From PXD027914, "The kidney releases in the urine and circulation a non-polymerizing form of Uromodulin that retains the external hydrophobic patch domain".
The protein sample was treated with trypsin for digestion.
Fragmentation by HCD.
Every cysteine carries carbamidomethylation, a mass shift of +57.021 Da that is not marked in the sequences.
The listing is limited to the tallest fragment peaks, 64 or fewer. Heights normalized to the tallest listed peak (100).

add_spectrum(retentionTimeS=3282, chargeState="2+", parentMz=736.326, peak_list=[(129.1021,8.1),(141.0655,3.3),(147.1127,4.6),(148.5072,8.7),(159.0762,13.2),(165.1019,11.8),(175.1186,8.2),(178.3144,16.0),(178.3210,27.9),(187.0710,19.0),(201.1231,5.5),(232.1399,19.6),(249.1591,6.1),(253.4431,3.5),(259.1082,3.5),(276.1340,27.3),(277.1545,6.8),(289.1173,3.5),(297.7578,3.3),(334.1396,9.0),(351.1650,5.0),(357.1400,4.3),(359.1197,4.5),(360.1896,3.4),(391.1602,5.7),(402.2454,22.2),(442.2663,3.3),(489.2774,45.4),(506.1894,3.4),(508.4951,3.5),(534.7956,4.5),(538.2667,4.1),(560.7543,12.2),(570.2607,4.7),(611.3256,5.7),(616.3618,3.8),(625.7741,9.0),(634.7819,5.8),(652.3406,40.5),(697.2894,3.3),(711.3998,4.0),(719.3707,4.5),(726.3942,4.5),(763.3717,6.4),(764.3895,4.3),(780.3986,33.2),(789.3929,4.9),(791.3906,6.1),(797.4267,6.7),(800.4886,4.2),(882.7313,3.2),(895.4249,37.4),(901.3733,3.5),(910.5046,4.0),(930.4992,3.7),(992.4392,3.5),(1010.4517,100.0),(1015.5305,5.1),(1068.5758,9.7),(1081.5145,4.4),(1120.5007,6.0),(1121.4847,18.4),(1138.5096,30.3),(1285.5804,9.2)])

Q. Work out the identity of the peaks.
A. {"y1": 175.1186, "y2": 232.1399, "y4": 402.2454, "y5": 489.2774, "y6": 652.3406, "y7": 780.3986, "y8": 895.4249, "y9": 1010.4517, "y10": 1138.5096, "y11": 1285.5804, "b2": 187.0710, "b3": 334.1396, "y7-NH3": 763.3717, "y9-H2O": 992.4392, "y10-H2O": 1120.5007, "y10-NH3": 1121.4847, "y10-H2O 2+": 560.7543, "y11-NH3 2+": 634.7819, "a2": 159.0762, "FQ internal": 276.1340, "QDD internal": 359.1197, "FQD internal": 391.1602, "FQDD internal": 506.1894}

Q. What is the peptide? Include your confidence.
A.
1. GEFQDDQYSGLGR (prob. 99%)

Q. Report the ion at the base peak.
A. m/z 1010.4517 is identified as y9, representing the last 9 residues (DDQYSGLGR), charge 1+.

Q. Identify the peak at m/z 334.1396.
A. Ion: b3. m/z: 334.1396. Corresponds to the first 3 residues (GEF), charge 1+.

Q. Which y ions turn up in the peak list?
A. y1, y2, y4, y5, y6, y7, y8, y9, y10 and y11.

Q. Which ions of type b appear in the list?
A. b2 and b3.